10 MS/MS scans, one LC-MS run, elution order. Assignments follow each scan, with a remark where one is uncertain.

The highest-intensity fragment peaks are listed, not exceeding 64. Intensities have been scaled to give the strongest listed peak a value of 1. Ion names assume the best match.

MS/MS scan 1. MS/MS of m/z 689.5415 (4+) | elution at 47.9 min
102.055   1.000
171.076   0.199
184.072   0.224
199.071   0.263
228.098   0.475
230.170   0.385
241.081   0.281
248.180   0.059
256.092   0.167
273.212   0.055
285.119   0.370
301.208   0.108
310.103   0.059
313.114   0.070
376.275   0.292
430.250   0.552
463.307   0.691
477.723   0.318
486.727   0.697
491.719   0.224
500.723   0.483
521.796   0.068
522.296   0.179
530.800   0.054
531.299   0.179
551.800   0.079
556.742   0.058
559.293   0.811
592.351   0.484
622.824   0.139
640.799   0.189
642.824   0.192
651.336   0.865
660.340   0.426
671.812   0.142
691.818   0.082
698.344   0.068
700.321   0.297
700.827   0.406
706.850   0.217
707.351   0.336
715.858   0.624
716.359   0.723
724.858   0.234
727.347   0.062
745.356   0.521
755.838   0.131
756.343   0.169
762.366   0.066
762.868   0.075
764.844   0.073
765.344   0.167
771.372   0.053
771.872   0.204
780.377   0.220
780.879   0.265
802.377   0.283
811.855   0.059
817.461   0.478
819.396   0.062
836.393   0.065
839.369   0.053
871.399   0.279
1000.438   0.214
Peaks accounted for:
376.275,y1 +K[TMT6plex]
463.307,y2 +S
592.351,y3 +E
817.461,y5 +PQ
671.812,y9^2+
700.321,y10^2+ +G
764.844,y11^2+ +E
301.208,b1 +[TMT6plex]-A
430.250,b2 +E
559.293,b3 +E
745.356,b5 +EG
802.377,b6 +G
521.796,y7-H3PO4^2+
622.824,y9-H3PO4^2+
651.336,y10-H3PO4^2+
715.858,y11-H3PO4^2+
755.838,y11-H2O^2+
780.377,y12-H3PO4^2+
727.347,b5-H2O
871.399,b7-H3PO4
1000.438,b8-H3PO4
273.212,a1
531.299,a3
102.055,Imm-E
230.170,whole tag
700.827,y10^2+ isotope
716.359,y11-H3PO4^2+ isotope
756.343,y11-H2O^2+ isotope
780.879,y12-H3PO4^2+ isotope
First choice: [TMT6plex]-AEEEGGS[Phospho]EEEGSDRS[Phospho]PQESK[TMT6plex]
Confidence: 90%
Close rivals: [TMT6plex]-AEEEGGS[Phospho]EEEGS[Phospho]DRSPQESK[TMT6plex] (prob. 5%)
Localization is not certain.
PTMs: a TMT 6/10/11-plex tag on the N-terminus, phosphorylation on S7, phosphorylation on S15 and a TMT 6/10/11-plex tag on K20 | Mass error: +2.1 ppm | Backbone bonds with an ion: 12 of 19 | Species: Mus musculus | Precursor neutral mass: 2754.137 Da

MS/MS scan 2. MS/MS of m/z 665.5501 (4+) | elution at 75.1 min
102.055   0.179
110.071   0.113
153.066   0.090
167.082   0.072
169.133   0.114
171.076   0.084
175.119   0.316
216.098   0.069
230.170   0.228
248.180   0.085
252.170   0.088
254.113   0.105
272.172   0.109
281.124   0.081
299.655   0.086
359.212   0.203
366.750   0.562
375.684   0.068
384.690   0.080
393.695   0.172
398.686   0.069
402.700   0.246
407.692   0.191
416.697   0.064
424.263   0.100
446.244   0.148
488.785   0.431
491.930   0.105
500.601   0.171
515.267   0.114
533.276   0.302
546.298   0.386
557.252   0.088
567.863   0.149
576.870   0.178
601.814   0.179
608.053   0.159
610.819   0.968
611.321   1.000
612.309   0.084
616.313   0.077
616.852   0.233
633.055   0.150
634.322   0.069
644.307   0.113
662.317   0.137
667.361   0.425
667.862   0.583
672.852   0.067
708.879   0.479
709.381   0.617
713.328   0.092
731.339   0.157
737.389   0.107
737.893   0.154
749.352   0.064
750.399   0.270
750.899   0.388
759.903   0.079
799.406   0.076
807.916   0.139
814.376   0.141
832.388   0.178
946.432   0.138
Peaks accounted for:
175.119,y1 +R
366.750,y4^2+ +TK[TMT6plex]V
424.263,y5^2+ +D
488.785,y6^2+ +E
546.298,y7^2+ +D
610.819,y8^2+ +E
667.361,y9^2+ +I
359.212,b1 +[TMT6plex]-E
446.244,b2 +S
533.276,b3 +S
662.317,b4 +E
749.352,b5 +S
601.814,y8-H2O^2+
708.879,y10-H3PO4^2+
515.267,b3-H2O
644.307,b4-H2O
731.339,b5-H2O
832.388,b6-H3PO4
946.432,b7-H3PO4
634.322,a4
216.098,int(NT)
102.055,Imm-E
230.170,whole tag
611.321,y8^2+ isotope
667.862,y9^2+ isotope
709.381,y10-H3PO4^2+ isotope
First choice: [TMT6plex]-ESSEST[Phospho]NTT[Phospho]IEDEDTK[TMT6plex]VR
Confidence: 55%
Close rivals: [TMT6plex]-ESSES[Phospho]TNTT[Phospho]IEDEDTK[TMT6plex]VR (prob. 20%); [TMT6plex]-ESSESTNT[Phospho]T[Phospho]IEDEDTK[TMT6plex]VR (prob. 10%); [TMT6plex]-ESSEST[Phospho]NT[Phospho]TIEDEDTK[TMT6plex]VR (prob. 5%)
Localization is not certain.
Species: Mus musculus | Precursor neutral mass: 2658.171 Da

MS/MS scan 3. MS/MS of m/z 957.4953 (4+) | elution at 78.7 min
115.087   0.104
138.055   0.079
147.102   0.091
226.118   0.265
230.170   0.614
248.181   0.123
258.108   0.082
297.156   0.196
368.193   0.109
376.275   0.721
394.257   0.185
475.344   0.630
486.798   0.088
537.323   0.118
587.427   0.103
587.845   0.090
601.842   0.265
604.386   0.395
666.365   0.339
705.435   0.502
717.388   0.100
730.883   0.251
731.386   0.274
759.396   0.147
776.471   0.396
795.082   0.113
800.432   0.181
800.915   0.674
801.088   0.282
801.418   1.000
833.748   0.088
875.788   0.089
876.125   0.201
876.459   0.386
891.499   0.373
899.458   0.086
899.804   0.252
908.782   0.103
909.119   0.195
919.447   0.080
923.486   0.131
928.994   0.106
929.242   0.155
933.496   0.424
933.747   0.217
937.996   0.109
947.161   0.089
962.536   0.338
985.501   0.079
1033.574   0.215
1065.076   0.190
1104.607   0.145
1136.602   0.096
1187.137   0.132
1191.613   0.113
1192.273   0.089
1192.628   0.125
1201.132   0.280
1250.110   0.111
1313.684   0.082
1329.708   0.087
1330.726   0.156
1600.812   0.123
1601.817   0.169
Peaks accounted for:
376.275,y1 +K[TMT6plex]
475.344,y2 +V
604.386,y3 +E
705.435,y4 +T
776.471,y5 +A
891.499,y6 +D
962.536,y7 +A
1033.574,y8 +A
1104.607,y9 +A
1065.076,y16^2+
587.427,b1 +[TMT6plex]-K[TMT6plex]
394.257,b3^2+ +AE
486.798,b6^2+ +GAG
537.323,b7^2+ +T
601.842,b8^2+ +E
666.365,b9^2+ +E
730.883,b10^2+ +E
759.396,b11^2+ +G
1600.812,b12-H3PO4
800.915,b12-H3PO4^2+
226.118,int(PQ)
258.108,int(AEG)
297.156,int(PQA)
368.193,int(PQAA)
800.432,int(PK[TMT6plex]ESE)
230.170,whole tag
731.386,b10^2+ isotope
801.418,b12-H3PO4^2+ isotope
1601.817,b12-H3PO4 isotope
First choice: [TMT6plex]-K[TMT6plex]AEGAGTEEEGT[Phospho]PK[TMT6plex]ESEPQAAADATEVK[TMT6plex]
Confidence: 99%
PTMs: a TMT 6/10/11-plex tag on the N-terminus, a TMT 6/10/11-plex tag on K1, phosphorylation on T12, a TMT 6/10/11-plex tag on K14 and a TMT 6/10/11-plex tag on K28 | Mass error: +4.9 ppm | Backbone bonds with an ion: 18 of 27 | Species: Mus musculus | Precursor neutral mass: 3825.952 Da

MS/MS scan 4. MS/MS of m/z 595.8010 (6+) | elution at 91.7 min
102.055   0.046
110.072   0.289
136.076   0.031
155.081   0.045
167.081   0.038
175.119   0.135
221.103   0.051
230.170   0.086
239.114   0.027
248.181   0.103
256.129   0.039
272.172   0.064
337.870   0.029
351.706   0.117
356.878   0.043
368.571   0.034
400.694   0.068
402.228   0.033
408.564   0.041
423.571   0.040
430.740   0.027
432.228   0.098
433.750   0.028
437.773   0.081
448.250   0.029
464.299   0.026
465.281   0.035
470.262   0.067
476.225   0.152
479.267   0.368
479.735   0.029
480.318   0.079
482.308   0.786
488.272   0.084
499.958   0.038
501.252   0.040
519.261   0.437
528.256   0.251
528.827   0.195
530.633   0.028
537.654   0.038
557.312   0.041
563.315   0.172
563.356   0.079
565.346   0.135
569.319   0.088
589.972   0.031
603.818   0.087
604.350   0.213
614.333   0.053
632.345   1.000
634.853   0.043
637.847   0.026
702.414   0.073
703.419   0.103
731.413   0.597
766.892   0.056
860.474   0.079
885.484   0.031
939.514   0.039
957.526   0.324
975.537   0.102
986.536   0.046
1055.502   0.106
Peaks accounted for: no assignments
First choice: none found
Precursor neutral mass: 3568.762 Da

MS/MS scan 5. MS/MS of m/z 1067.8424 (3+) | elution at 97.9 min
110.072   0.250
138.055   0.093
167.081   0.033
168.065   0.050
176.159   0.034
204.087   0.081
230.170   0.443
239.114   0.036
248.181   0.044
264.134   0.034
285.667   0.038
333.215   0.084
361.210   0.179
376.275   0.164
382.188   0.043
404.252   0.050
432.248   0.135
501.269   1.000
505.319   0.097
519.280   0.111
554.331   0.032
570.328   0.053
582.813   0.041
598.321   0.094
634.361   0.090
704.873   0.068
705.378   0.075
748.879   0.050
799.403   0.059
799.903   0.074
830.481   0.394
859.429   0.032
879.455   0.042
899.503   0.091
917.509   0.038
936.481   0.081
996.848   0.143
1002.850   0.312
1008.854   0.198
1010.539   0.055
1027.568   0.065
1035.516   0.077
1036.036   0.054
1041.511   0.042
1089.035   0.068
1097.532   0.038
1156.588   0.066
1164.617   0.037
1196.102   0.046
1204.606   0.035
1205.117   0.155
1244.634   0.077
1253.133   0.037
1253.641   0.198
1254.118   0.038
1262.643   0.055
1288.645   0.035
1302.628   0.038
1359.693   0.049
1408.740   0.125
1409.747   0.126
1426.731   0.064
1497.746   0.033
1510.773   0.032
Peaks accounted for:
376.275,y1 +K[TMT6plex]
505.319,y2 +E
634.361,y3 +E
830.481,y5 +PV
361.210,b1 +[TMT6plex]-M
432.248,b2 +A
899.503,y6-H3PO4
1027.568,y7-H3PO4
1164.617,y8-H3PO4
582.813,y8-H3PO4^2+
1408.740,y10-H3PO4
704.873,y10-H3PO4^2+
1204.606,y21-H3PO4^2+
1253.133,y22-H3PO4^2+
501.269,b3-H3PO4
598.321,b4-H3PO4
879.455,b7-H3PO4
936.481,b8-H3PO4
1288.645,b12-H3PO4
1359.693,b13-H3PO4
748.879,b14-H3PO4^2+
799.403,b15-H3PO4^2+
333.215,a1
404.252,a2
239.114,int(HT)
382.188,int(PFH)
110.072,Imm-H
230.170,whole tag
705.378,y10-H3PO4^2+ isotope
799.903,b15-H3PO4^2+ isotope
1409.747,y10-H3PO4 isotope
First choice: [TMT6plex]-MAS[Phospho]PPPSGPPSAAHTPFHQS[Phospho]PVEEK[TMT6plex]
Confidence: 85%
Close rivals: [TMT6plex]-MASPPPS[Phospho]GPPSAAHTPFHQS[Phospho]PVEEK[TMT6plex] (prob. 10%)
Localization is not certain.
PTMs: a TMT 6/10/11-plex tag on the N-terminus, phosphorylation on S3, phosphorylation on S20 and a TMT 6/10/11-plex tag on K25 | Mass error: +7.6 ppm | Backbone bonds with an ion: 6 of 24 | Species: Mus musculus | Precursor neutral mass: 3200.505 Da

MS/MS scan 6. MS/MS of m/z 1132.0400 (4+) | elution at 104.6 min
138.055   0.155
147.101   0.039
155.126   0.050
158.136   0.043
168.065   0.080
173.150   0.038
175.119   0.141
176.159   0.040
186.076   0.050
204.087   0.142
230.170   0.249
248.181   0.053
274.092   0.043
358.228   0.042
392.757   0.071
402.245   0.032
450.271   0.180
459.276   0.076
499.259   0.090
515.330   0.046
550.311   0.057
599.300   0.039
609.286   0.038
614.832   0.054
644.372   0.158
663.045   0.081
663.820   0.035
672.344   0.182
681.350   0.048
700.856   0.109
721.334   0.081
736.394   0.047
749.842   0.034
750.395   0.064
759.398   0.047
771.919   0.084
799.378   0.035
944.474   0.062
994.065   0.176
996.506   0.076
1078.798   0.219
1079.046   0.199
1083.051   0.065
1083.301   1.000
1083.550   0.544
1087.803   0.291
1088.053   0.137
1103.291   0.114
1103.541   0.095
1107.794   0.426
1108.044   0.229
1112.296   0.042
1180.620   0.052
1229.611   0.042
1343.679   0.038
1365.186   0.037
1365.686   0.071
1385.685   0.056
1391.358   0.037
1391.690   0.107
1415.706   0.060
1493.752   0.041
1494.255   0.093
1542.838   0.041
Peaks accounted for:
175.119,y1 +R
402.245,y3 +LN
515.330,y4 +I
644.372,y5 +E
759.398,y6 +D
1542.838,y11
771.919,y11^2+
994.065,y13^2+ +SK[TMT6plex]
663.045,y13^3+
1180.620,y16^2+ +EED
358.228,b1 +[TMT6plex]-Q
499.259,b4^2+ +K[TMT6plex]S[Phospho]D
599.300,b6^2+ +AE
663.820,b7^2+ +E
721.334,b8^2+ +D
749.842,b9^2+ +G
799.378,b10^2+ +V
1229.611,y17-NH3^2+
1365.186,y20-H3PO4^2+
1415.706,y21-H3PO4^2+
1493.752,y23-H3PO4^2+
392.757,b3-H3PO4^2+
450.271,b4-H3PO4^2+
550.311,b6-H3PO4^2+
614.832,b7-H3PO4^2+
1343.679,b8-H3PO4
672.344,b8-H3PO4^2+
700.856,b9-H3PO4^2+
750.395,b10-H3PO4^2+
230.170,whole tag
1365.686,y20-H3PO4^2+ isotope
1494.255,y23-H3PO4^2+ isotope
First choice: [TMT6plex]-QK[TMT6plex]S[Phospho]DAEEDGVTGS[Phospho]QDEEDSK[TMT6plex]PK[TMT6plex]AEEDEILNR
Confidence: 90%
Close rivals: [TMT6plex]-QK[TMT6plex]S[Phospho]DAEEDGVT[Phospho]GSQDEEDSK[TMT6plex]PK[TMT6plex]AEEDEILNR (prob. 5%)
Localization is not certain.
PTMs: a TMT 6/10/11-plex tag on the N-terminus, a TMT 6/10/11-plex tag on K2, phosphorylation on S3, phosphorylation on S13, a TMT 6/10/11-plex tag on K20 and a TMT 6/10/11-plex tag on K22 | Mass error: +1.5 ppm | Backbone bonds with an ion: 15 of 30 | Species: Mus musculus | Precursor neutral mass: 4524.131 Da

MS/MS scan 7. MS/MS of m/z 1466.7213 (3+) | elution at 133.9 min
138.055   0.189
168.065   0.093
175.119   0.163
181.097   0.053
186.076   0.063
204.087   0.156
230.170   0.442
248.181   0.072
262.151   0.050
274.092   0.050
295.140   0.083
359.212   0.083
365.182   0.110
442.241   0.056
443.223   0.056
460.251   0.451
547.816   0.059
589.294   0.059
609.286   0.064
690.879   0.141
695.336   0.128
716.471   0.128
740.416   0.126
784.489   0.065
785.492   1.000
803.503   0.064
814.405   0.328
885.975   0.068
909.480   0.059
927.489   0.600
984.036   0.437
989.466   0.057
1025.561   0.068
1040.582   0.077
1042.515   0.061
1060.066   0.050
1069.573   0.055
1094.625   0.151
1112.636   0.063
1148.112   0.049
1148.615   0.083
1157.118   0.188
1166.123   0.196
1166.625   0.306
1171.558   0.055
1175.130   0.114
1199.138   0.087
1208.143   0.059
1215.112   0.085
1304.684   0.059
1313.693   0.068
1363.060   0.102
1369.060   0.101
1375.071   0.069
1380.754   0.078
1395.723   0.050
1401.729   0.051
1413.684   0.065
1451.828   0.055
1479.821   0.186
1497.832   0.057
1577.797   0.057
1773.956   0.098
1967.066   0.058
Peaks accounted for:
175.119,y1 +R
927.489,b15^2+
1967.066,b16 +L
984.036,b16^2+
1040.582,b17^2+ +I
230.170,whole tag
First choice: [TMT6plex]-MTVVGRLEGLIQPDDLINQLTFIM[Oxidation]DANQTY[Phospho]LVS[Phospho]ER
Confidence: 15%
Close rivals: [TMT6plex]-MTVVGRLEGLIQPDDLINQLTFIM[Oxidation]DANQT[Phospho]YLVS[Phospho]ER (prob. 10%); [TMT6plex]-MTVVGRLEGLIQPDDLINQLTFIM[Oxidation]DANQT[Phospho]Y[Phospho]LVSER (prob. 10%); [TMT6plex]-MTVVGRLEGLIQPDDLINQLT[Phospho]FIM[Oxidation]DANQT[Phospho]YLVSER (prob. 5%)
Localization is not certain.
Precursor neutral mass: 4397.142 Da

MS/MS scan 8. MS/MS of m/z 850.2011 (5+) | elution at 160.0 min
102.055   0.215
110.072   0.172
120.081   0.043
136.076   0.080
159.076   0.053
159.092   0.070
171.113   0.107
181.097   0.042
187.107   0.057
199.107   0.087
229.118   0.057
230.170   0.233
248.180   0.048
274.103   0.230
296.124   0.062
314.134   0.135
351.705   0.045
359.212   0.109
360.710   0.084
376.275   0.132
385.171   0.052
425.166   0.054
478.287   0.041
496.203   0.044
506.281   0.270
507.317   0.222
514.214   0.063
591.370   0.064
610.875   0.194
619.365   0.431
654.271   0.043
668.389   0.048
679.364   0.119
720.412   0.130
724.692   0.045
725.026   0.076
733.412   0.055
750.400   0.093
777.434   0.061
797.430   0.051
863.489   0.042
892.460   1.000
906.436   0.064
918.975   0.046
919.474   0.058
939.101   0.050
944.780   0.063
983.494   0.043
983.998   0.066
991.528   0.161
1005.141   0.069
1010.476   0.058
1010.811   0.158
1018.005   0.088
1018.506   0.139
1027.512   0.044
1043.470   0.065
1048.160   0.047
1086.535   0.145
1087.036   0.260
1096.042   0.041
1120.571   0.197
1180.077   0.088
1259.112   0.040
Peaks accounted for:
376.275,y1 +K[TMT6plex]
507.317,y2 +M
679.364,y4 +GD
750.400,y5 +A
863.489,y6 +L
610.875,y7^2+ +K[TMT6plex]
668.389,y8^2+ +D
797.430,y10^2+ +EE
918.975,y12^2+ +NE
983.494,y13^2+ +E
359.212,b1 +[TMT6plex]-E
506.281,b2 +F
619.365,b3 +I
720.412,b4 +T
777.434,b5 +G
892.460,b6 +D
991.528,b7 +V
1120.571,b8 +E
1018.005,y14-H3PO4^2+
1086.535,y15-H3PO4^2+
478.287,a2
591.370,a3
159.076,int(TG)
171.113,int(PT-CO)
181.097,int(PT-H2O)
199.107,int(PT)
229.118,int(VE)
274.103,int(TGD)
296.124,int(PTD-H2O)
314.134,int(PTD)
385.171,int(PTDA)
514.214,int(PTDAE)
102.055,Imm-E
110.072,Imm-H
120.081,Imm-F
159.092,Imm-W
230.170,whole tag
919.474,y12^2+ isotope
983.998,y13^2+ isotope
1018.506,y14-H3PO4^2+ isotope
1087.036,y15-H3PO4^2+ isotope
First choice: [TMT6plex]-EFITGDVEPTDAESAWHS[Phospho]ENEEEDK[TMT6plex]LAGDMK[TMT6plex]
Confidence: 95%
PTMs: a TMT 6/10/11-plex tag on the N-terminus, phosphorylation on S18, a TMT 6/10/11-plex tag on K25 and a TMT 6/10/11-plex tag on K31 | Mass error: +3.4 ppm | Backbone bonds with an ion: 18 of 30 | Species: Mus musculus | Precursor neutral mass: 4245.969 Da

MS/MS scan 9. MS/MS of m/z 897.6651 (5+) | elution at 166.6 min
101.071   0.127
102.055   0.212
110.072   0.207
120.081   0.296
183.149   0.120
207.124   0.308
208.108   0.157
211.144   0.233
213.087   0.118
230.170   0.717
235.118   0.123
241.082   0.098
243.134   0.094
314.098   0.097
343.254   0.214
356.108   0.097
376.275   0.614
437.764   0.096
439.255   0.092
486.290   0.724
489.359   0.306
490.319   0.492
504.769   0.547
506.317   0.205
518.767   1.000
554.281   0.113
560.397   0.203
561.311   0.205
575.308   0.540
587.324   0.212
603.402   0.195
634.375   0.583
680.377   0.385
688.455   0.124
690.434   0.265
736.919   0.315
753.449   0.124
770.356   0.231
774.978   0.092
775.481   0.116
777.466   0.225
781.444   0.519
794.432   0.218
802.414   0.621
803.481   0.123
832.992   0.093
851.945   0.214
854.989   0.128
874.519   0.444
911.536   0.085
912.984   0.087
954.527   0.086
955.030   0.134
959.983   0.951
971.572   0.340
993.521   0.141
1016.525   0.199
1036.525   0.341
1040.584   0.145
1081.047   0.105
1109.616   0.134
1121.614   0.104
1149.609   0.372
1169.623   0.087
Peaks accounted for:
376.275,y1 +K[TMT6plex]
490.319,y2 +N
603.402,y3 +L
690.434,y4 +S
777.466,y5 +S
874.519,y6 +P
437.764,y6^2+
971.572,y7 +P
486.290,y7^2+
912.984,y12^2+
343.254,b1 +[TMT6plex]-I
587.324,b3 +ED
802.414,b5 +SQ
1036.525,b7 +PH
518.767,b7^2+
1149.609,b8 +I
575.308,b8^2+
680.377,b10^2+ +PL
736.919,b11^2+ +I
794.432,b12^2+ +D
851.945,b13^2+ +D
959.983,b15^2+ +TD
1016.525,b16^2+ +L
1081.047,b17^2+ +E
1121.614,a8
183.149,int(IP-CO)
207.124,int(PH-CO)
211.144,int(IP)
235.118,int(PH)
243.134,int(LE)
439.255,int(PLID)
554.281,int(PLIDD)
101.071,Imm-Q
102.055,Imm-E
110.072,Imm-H
230.170,whole tag
First choice: [TMT6plex]-IEDSQPHIPLIDDTDLEEDAALK[TMT6plex]QNSS[Phospho]PPSSLNK[TMT6plex]
Confidence: 90%
Close rivals: [TMT6plex]-IEDSQPHIPLIDDTDLEEDAALK[TMT6plex]QNS[Phospho]SPPSSLNK[TMT6plex] (prob. 5%)
Localization is not certain.
PTMs: a TMT 6/10/11-plex tag on the N-terminus, a TMT 6/10/11-plex tag on K23, phosphorylation on S27 and a TMT 6/10/11-plex tag on K34 | Mass error: +6.1 ppm | Backbone bonds with an ion: 20 of 33 | Species: Mus musculus | Precursor neutral mass: 4483.289 Da

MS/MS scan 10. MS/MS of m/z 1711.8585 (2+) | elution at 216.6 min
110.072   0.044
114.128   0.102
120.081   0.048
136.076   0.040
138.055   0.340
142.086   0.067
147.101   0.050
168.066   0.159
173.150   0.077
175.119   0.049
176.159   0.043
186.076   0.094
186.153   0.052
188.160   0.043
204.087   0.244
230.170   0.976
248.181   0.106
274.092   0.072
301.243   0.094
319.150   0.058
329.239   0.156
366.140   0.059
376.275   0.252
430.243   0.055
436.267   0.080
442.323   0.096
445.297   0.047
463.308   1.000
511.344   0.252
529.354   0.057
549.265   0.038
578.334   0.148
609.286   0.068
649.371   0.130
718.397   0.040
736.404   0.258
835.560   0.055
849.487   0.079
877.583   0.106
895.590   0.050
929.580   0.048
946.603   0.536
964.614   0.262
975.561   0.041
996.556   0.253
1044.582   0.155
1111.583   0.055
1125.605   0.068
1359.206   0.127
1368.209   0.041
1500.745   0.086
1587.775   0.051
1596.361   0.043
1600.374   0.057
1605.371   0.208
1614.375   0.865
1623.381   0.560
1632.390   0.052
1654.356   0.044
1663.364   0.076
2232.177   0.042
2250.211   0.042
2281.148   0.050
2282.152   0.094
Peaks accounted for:
376.275,y1 +K[TMT6plex]
463.308,y2 +S
578.334,y3 +D
649.371,y4 +A
736.404,y5 +S
849.487,y6 +L
996.556,y7 +F
1111.583,y8 +D
1500.745,y11 +PYE
1587.775,y12 +S
329.239,b1 +[TMT6plex]-V
442.323,b2 +L
529.354,b3 +S
895.590,b6 +PLR
445.297,y2-H2O
718.397,y5-H2O
511.344,b3-H2O
877.583,b6-H2O
964.614,b7-H3PO4
1044.582,b7-H2O
301.243,a1
120.081,Imm-F
136.076,Imm-Y
230.170,whole tag
First choice: [TMT6plex]-VLSPLRS[Phospho]PPLLGS[Phospho]ESPYEDFLSADSK[TMT6plex]
Confidence: 40%
Close rivals: [TMT6plex]-VLS[Phospho]PLRS[Phospho]PPLLGSESPYEDFLSADSK[TMT6plex] (prob. 35%); [TMT6plex]-VLS[Phospho]PLRSPPLLGS[Phospho]ESPYEDFLSADSK[TMT6plex] (prob. 15%)
Localization is not certain.
Species: Mus musculus | Precursor neutral mass: 3421.702 Da

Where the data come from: The specimen is from Mus musculus. Recorded for this sample: method: TMT labelled, phosphopeptide enrichment, LC-MS/MS. Digested with trypsin. Peptides were fragmented with HCD.